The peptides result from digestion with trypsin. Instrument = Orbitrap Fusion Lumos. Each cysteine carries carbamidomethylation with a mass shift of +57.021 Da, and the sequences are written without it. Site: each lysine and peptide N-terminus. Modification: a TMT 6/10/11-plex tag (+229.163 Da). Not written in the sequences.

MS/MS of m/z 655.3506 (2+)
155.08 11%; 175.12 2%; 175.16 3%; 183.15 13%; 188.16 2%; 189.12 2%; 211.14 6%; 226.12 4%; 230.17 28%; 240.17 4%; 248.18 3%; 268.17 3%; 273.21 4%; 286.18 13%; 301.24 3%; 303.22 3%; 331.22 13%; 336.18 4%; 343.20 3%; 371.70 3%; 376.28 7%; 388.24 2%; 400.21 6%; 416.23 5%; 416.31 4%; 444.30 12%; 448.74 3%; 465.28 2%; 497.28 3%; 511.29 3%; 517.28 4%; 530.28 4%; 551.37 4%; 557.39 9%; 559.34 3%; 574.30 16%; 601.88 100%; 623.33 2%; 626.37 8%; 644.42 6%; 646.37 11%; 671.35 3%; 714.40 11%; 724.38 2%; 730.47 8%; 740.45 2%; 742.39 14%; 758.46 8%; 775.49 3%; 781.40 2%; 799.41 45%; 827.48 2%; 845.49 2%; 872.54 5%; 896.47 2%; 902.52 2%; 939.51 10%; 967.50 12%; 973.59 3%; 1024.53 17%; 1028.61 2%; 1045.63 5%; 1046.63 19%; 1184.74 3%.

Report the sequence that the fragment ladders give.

The precursor's neutral mass is 1308.687 Da, given m/z 655.3506 and charge 2+.

y ions in order from the C-terminus, measured from water plus a proton (19.018):
y2 189.12: +170.10 = a gap consistent with A + V, or G + L/I
y3 286.18: +97.06 = P
y4 343.20: +57.02 = G
y6 511.29: +168.09 = a gap consistent with A + P
Remainder from the last y ion to MH+: 798.40 = an unresolved gap

Beginning at a proton (1.007), read the b ions from the N-terminus:
b? 416.23: +415.22 = a gap consistent with W, or A + D, or E + G, after taking off the terminal +229.16
b? 517.28: +101.05 = T
b? 574.30: +57.02 = G
b? 671.35: +97.05 = P
b? 742.39: +71.04 = A
b? 799.41: +57.02 = G
b? 896.47: +97.06 = P
b? 967.50: +71.03 = A
b? 1024.53: +57.03 = G
From the last b ion to the whole peptide (MH+, less water): 267.15 = an unresolved gap

That gives [415.22 Da]TGPAGPAGP[170.10 Da]; these steps do not settle the rest.

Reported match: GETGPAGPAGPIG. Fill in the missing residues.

415.22 = (+229.16)-GE (calculated 415.227)
170.10 = IG (calculated 170.106)
Its calculated mass is 1308.688 Da, and the precursor gives 1308.687.

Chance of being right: 99%
Peak labels: 189.12 (y2); 226.12 (int(GPA)); 230.17 (cleaved tag); 268.17 (y3-18); 286.18 (y3); 343.20 (y4); 388.24 (a2); 416.23 (b2); 511.29 (y6); 517.28 (b3); 574.30 (b4); 671.35 (b5); 714.40 (a6); 724.38 (b6-18); 742.39 (b6); 781.40 (b7-18); 799.41 (b7); 896.47 (b8); 939.51 (a9); 967.50 (b9); 1024.53 (b10)